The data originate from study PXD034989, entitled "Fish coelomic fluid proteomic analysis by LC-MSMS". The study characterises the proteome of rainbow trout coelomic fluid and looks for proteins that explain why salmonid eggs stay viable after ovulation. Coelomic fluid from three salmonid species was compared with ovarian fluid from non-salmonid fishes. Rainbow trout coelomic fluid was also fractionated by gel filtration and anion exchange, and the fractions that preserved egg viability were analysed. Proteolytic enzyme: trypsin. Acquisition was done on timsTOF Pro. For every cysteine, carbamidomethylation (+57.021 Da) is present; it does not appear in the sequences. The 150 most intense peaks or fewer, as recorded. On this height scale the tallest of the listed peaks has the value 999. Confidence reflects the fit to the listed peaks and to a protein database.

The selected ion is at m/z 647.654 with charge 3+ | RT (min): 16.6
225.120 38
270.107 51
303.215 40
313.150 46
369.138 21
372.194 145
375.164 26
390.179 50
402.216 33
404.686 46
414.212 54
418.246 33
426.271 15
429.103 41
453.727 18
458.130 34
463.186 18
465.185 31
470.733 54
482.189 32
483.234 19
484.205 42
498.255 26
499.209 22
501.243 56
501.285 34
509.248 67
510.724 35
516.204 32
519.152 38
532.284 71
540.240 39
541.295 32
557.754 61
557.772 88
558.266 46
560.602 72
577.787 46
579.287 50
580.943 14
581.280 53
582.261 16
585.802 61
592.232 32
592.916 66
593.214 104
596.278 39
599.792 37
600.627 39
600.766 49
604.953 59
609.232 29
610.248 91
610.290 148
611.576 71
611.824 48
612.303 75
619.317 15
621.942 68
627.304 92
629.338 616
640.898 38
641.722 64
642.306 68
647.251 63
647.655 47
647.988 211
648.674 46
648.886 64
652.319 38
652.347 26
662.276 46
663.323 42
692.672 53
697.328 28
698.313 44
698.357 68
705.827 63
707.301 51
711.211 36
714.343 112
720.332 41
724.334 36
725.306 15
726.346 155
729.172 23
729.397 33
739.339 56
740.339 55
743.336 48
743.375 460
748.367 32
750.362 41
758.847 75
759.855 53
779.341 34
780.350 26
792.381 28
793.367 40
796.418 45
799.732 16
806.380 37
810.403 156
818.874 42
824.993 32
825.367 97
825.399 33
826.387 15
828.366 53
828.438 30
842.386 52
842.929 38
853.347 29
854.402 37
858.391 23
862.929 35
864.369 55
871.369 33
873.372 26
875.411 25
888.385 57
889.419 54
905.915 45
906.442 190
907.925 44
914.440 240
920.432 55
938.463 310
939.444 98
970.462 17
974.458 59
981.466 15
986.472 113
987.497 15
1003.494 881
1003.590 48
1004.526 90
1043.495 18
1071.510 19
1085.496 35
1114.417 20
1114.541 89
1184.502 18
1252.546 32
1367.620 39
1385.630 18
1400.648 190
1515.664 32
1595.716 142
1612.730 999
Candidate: ISKPDGPDQPYNPNDRK, firm
Formula: C83H129N25O29; Backbone bonds with an ion: 12 of 16; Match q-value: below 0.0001; Neutral mass: 1939.940 Da
Fragment annotation: 270.107 int(PDG), 303.215 y(2), 372.194 y(6)(2+), 418.246 y(3), 426.271 b(4), 453.727 y(7)(2+), 482.189 int(PDGPD), 483.234 int(PNDR), 509.248 b(10)-H2O(2+), 532.284 y(4), 541.295 b(5), 557.772 y(9)-NH3(2+), 599.792 b(11)(2+), 610.248 int(PDGPDQ), 612.303 y(5)-NH3, 629.338 y(5), 647.655 precursor(3+), 663.323 y(11)-H2O(2+), 726.346 y(6)-NH3, 743.375 y(6), 792.381 b(8)-H2O, 793.367 b(8)-NH3, 810.403 b(8), 889.419 y(7)-NH3, 905.915 y(16)-NH3(2+), 906.442 y(7), 914.440 y(16)(2+), 920.432 b(9)-H2O, 938.463 b(9), 986.472 y(8)-NH3, 1003.494 y(8), 1114.541 y(9)-NH3, 1400.648 y(12), 1515.664 y(13), 1595.716 y(14)-NH3, 1612.730 y(14)